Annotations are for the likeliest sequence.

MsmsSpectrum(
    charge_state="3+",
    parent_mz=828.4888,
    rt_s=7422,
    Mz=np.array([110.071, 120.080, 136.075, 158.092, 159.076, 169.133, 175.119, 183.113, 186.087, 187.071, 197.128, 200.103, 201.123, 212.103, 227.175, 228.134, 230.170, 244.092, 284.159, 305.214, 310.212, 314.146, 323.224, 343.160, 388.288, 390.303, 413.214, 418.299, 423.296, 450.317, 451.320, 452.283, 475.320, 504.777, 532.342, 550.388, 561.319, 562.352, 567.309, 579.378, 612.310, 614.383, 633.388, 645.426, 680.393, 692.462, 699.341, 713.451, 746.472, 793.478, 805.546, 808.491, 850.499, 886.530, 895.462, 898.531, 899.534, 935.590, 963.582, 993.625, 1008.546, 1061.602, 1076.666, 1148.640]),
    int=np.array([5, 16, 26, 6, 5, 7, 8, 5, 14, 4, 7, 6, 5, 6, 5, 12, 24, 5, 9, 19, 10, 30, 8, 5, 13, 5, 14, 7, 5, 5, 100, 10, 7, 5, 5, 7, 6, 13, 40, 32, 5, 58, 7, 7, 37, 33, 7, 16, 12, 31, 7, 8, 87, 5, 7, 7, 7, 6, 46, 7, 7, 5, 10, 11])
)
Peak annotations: 451.320 -> y1 +K[TMTpro] | 579.378 -> y2 +Q | 692.462 -> y3 +L | 805.546 -> y4 +L | 993.625 -> y6 +ST | 186.087 -> b2 +NA | 314.146 -> b3 +Q | 413.214 -> b4 +V | 612.310 -> b6 +AQ | 699.341 -> b7 +S | 895.462 -> b9 +PV | 1008.546 -> b10 +L | 562.352 -> y2-NH3 | 158.092 -> a2 | 200.103 -> int(GAA) | 228.134 -> int(LGG) | 284.159 -> int(SPV) | 310.212 -> int(PVL) | 423.296 -> int(PVLL) | 305.214 -> cleaved tag
Peptide: NAQVAQSPVLLLGGAASTLLQK[TMTpro] (0.99)
Modifications: a TMTpro tag on K22
Molecular formula: C104[13C]7H192N28[15N]2O33
Calculated monoisotopic mass: 2482.4444 Da
Backbone bonds with an ion: 12 of 21
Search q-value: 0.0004
Species: Mus musculus
Neutral mass: 2482.445 Da
Residues the ladder does not order: N1-A2, A5-Q6, P8-V9, L11-A16, S17-T18

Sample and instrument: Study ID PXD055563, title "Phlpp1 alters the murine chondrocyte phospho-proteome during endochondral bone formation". Sample species: Mus musculus. Experimental condition: material: chondrocytes; extract: total protein (unenriched); fraction: 06. Digestion of the proteins employed trypsin. Instrument = Orbitrap Fusion Lumos.